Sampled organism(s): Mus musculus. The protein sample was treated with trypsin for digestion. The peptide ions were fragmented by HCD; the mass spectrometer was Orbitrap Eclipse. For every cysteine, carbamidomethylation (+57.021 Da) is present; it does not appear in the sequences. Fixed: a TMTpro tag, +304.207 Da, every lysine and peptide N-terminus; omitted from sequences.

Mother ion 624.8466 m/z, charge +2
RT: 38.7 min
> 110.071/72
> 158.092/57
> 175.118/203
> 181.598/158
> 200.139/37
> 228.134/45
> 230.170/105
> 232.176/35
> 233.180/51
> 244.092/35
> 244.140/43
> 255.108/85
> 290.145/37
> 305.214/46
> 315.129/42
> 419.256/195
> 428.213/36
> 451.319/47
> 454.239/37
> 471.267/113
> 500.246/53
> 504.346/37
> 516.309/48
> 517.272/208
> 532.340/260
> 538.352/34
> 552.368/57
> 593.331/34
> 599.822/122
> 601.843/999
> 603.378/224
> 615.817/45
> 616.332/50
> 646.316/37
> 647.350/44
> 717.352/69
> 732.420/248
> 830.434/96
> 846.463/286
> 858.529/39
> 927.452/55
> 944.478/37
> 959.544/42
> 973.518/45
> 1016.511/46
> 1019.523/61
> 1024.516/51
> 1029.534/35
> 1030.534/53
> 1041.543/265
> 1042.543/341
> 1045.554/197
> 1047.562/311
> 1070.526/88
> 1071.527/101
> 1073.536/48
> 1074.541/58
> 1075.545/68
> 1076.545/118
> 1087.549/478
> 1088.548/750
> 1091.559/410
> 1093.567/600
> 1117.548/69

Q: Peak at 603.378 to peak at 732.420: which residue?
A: Taking the difference yields 129.042, in agreement with glutamate (E), residue mass 129.043.

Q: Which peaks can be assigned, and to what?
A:
y(1)-NH3: 158.092
y(1): 175.118
y(2): 290.145
intact tag: 305.214
AEN internal: 315.129
b(1): 419.256
LAEN internal: 428.213
y(4)-NH3: 500.246
a(2): 504.346
y(4): 517.272
b(2): 532.340
b(3): 603.378
parent-NH3^2: 616.332
y(5): 646.316
y(6): 717.352
b(4): 732.420
y(7): 830.434
b(5): 846.463
b(6): 959.544

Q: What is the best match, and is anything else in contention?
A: NLAENIS[+27.9949]R
Certainty: probable, 90%
Alternative assignments: none in contention

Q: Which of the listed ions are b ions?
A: b1, b2, b3, b4, b5 and b6.

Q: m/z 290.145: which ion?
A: That's y(2) at m/z 290.145, in other words the last 2 residues (SR), charge 1+.

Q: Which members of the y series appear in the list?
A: y1, y2, y4, y5, y6 and y7.